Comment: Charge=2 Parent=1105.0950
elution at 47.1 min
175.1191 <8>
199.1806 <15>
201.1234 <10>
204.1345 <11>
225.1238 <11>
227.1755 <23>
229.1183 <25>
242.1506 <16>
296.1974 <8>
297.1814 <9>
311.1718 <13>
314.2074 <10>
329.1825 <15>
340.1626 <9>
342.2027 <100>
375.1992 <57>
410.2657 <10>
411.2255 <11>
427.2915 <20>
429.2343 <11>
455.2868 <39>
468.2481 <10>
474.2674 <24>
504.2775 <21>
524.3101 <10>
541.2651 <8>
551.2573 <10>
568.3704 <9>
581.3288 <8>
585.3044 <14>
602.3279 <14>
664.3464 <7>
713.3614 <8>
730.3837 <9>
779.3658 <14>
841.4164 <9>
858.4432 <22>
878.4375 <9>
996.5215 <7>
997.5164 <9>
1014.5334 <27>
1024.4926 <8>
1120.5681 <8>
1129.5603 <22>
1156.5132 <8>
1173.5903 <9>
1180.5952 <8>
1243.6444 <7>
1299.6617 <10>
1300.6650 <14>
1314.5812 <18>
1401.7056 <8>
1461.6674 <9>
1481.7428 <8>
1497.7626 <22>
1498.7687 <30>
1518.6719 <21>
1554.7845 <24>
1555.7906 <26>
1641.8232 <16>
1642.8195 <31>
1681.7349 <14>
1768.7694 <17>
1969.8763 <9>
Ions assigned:
y2 204.1345
y4 375.1992
y5 474.2674
y6 602.3279
y7 730.3837
y8 858.4432
y10 1014.5334
y11 1129.5603
y13 1299.6617
y15 1497.7626
y16 1554.7845
y17 1641.8232
b2 229.1183
b3 342.2027
b4 455.2868
b5 568.3704
y6-NH3 585.3044
y7-NH3 713.3614
y8-NH3 841.4164
a2 201.1234
a3 314.2074
a4 427.2915
int. IL-CO 199.1806
int. IL 227.1755
int. PTGIDG 541.2651
y13+i 1300.6650
y15+i 1498.7687
y16+i 1555.7906
y17+i 1642.8195
Matches:
1. LDILLSGPTGIDGVQQQVGNGK, near certain
Formula: C95H161N27O33
Monoisotopic mass: 2208.1750 Da
Share of listed intensity explained: 63%
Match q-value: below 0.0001
Precursor neutral mass: 2208.175 Da
Order not shown by the fragments: L1-D2, P8-T9, G10-I11, G13-V14, G19-N20, G21-K22

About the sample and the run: The origin of the sample is Prevotella intermedia ATCC 25611 = DSM 20706. The sample: strain: ATCC 25611. Proteins were subjected to digestion with trypsin. Instrument for these spectra: Orbitrap Fusion Lumos.